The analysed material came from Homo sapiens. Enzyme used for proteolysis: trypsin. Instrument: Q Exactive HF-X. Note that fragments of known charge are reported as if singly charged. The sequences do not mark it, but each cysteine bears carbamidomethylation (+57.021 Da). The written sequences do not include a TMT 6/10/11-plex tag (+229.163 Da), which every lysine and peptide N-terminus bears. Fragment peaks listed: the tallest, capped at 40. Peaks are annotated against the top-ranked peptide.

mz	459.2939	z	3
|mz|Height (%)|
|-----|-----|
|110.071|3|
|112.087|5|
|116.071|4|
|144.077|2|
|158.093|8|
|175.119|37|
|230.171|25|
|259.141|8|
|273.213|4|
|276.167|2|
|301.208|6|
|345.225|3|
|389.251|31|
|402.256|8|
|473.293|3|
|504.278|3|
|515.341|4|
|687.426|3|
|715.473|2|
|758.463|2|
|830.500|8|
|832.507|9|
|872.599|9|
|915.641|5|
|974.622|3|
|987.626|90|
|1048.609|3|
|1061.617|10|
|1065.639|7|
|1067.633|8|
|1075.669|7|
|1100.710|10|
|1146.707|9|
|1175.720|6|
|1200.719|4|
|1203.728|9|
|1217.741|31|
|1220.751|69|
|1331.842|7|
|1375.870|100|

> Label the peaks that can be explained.
| m/z | ion |
|---|---|
| 175.119 | y(1) |
| 276.167 | y(2) |
| 389.251 | y(3) |
| 504.278 | y(4) |
| 974.622 | y(6) |
| 1075.669 | y(7) |
| 301.208 | b(1) |
| 402.256 | b(2) |
| 515.341 | b(3) |
| 872.599 | b(4) |
| 987.626 | b(5) |
| 1100.710 | b(6) |
| 158.093 | y(1)-NH3 |
| 259.141 | y(2)-NH3 |
| 273.213 | a(1) |
| 1375.870 | precursor |
| 473.293 | internal KD |
| 687.426 | internal TLKD |
| 112.087 | imm(R-NH3) |
| 230.171 | tag ion |

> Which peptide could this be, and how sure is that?
ATLKDITR, secure

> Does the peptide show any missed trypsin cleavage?
Yes: after K4 (1 in all).

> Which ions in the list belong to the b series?
b1, b2, b3, b4, b5 and b6.